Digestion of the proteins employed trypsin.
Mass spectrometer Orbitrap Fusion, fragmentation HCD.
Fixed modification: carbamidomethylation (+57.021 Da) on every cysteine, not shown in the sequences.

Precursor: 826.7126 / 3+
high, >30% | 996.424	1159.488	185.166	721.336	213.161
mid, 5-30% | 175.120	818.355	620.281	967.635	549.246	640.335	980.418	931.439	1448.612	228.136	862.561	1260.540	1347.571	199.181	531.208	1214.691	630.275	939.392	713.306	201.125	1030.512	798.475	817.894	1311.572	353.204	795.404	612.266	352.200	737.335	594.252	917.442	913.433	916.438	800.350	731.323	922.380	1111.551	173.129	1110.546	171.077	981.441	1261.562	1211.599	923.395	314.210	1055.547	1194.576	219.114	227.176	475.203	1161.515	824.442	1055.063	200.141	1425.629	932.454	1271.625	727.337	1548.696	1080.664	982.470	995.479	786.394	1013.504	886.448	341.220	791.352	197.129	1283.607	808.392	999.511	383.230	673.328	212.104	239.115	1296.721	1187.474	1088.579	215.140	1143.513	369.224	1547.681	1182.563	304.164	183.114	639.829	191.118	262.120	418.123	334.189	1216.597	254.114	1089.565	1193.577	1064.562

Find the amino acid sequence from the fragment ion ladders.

Precursor: m/z 826.7126; charge: 3+; neutral mass: 2477.116 Da.

y ladder, starting at 19.018 for water plus a proton, read from the C-terminus:
y1 175.120: +156.102 = R
y2 304.164: +129.044 = E
y4 549.246: +245.082 = a mass that would fit M + N
y5 620.281: +71.035 = A
y6 721.336: +101.055 = T
y(n) 939.392: +218.056 = a mass that would fit A + M(+15.99), or M + S
y(n) 996.424: +57.032 = G
y(n) 1159.488: +163.064 = Y
y(n) 1260.540: +101.052 = T
y(n) 1347.571: +87.031 = S
y(n) 1448.612: +101.041 = T
y(n) 1547.681: +99.069 = V
The last y ion falls 930.44 short of MH+, which corresponds to a gap, not read here

The b-ion series, read from the N-terminus, with a start of 1.007 (one proton):
b2 213.161: +212.154 = a mass that would fit L/I + V
b3 314.210: +101.049 = T
b(n) 818.355: +504.145 = a gap, not read here
b(n) 931.439: +113.084 = L/I
b(n) 1030.512: +99.073 = V

So far the sequence reads <212.154>T<504.145>LVTSTYG<218.056>TA<245.082>ER, with masses in place of the unread parts. L stands for leucine or isoleucine, which have the same mass.

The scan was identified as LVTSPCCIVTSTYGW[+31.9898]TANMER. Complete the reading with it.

- LV: calculated 212.152, observed 212.154
- SPC[+57.0215]C[+57.0215]: calculated 504.146, observed 504.145
- W[+31.9898]: calculated 218.069, observed 218.056
- NM: calculated 245.083, observed 245.082
Calculated mass 2477.103 Da; observed 2477.116 Da.

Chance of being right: 90%
Ion assignments: y1 175.120; a2 185.166; b2 213.161; y2 304.164; b3 314.210; b4-H2O 383.230; PCC internal 418.123; PCCI internal 531.208; y4 549.246; y5 620.281; PCCIV internal 630.275; y6 721.336; PCCIVT internal 731.323; b7-H2O 800.350; b7 818.355; b8-H2O 913.433; y7-NH3 922.380; b8 931.439; y7 939.392; y8 996.424; b9 1030.512; y9 1159.488; y10 1260.540; y11 1347.571; y12 1448.612; y13 1547.681; y13 13C 1548.696